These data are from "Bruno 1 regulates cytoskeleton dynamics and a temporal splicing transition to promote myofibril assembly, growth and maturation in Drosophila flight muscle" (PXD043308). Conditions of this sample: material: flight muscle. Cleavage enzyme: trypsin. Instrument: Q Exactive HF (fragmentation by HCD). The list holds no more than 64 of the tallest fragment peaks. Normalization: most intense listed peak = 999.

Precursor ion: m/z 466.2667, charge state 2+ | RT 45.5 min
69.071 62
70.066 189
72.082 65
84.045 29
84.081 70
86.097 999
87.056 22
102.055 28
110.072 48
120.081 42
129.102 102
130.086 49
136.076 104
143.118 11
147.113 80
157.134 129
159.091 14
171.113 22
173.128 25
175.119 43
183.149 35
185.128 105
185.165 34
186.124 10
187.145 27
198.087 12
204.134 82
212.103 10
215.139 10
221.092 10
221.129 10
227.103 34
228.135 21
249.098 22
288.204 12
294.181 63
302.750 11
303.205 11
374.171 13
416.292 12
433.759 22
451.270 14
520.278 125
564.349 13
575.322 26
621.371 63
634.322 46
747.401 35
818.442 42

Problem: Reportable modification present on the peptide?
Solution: No, there is none to report.

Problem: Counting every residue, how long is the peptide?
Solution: Residue count: 8.

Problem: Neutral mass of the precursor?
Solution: Computed: 930.519 Da. Method: (m/z − 1.00728) × 2.

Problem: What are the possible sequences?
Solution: IAINPEFK
Assignment confidence: 0.99

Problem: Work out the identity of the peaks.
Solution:
70.066  Imm-P
84.045  Imm-E-H2O
84.081  Imm-K-NH3
86.097  Imm-L/I
87.056  Imm-N
102.055  Imm-E
120.081  Imm-F
129.102  y1-H2O
130.086  y1-NH3
147.113  y1
157.134  a2
185.128  b2
212.103  internal NP
227.103  internal PE
228.135  internal IN
294.181  y2
374.171  internal PEF
520.278  y4
634.322  y5
747.401  y6
818.442  y7

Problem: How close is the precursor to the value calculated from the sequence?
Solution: The theoretical m/z is 466.2660, which gives an error of +1.5 ppm.

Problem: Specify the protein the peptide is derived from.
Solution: FI16821p1 (lox2-RA, H0RNL9), residues 476 to 483; the same sequence is also encoded elsewhere (other genes: 1).

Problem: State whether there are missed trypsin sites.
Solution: None.